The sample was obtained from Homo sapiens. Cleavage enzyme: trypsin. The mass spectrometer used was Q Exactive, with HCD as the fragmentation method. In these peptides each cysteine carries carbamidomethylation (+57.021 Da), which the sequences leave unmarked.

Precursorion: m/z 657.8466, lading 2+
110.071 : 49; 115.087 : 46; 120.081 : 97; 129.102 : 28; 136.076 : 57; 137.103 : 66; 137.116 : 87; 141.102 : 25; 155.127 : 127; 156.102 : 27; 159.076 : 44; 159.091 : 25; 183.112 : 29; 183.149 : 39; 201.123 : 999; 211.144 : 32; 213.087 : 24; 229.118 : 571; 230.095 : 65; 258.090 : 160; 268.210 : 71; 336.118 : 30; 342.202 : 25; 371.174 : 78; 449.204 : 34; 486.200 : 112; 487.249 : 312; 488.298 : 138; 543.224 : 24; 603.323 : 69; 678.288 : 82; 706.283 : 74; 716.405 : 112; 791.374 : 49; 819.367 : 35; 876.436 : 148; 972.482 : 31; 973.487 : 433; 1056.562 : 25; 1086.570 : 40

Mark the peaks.
201.123 → a2
229.118 → b2
973.487 → y8
487.249 → y8++
258.090 → internal PC
876.436 → y7
488.298 → y4
155.127 → y1
486.200 → internal PCLD
716.405 → y6
137.116 → y1-H2O
371.174 → internal LPC
706.283 → internal PCLDGY
268.210 → y2
603.323 → y5
230.095 → internal PC-CO
136.076 → Imm-Y
1086.570 → y9
183.149 → internal LP-CO
449.204 → internal LDGY
211.144 → internal LP
336.118 → internal DGY
342.202 → b3
543.224 → internal PCLDG

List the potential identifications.
- DILPCLDGYLK[+8.0142] - confident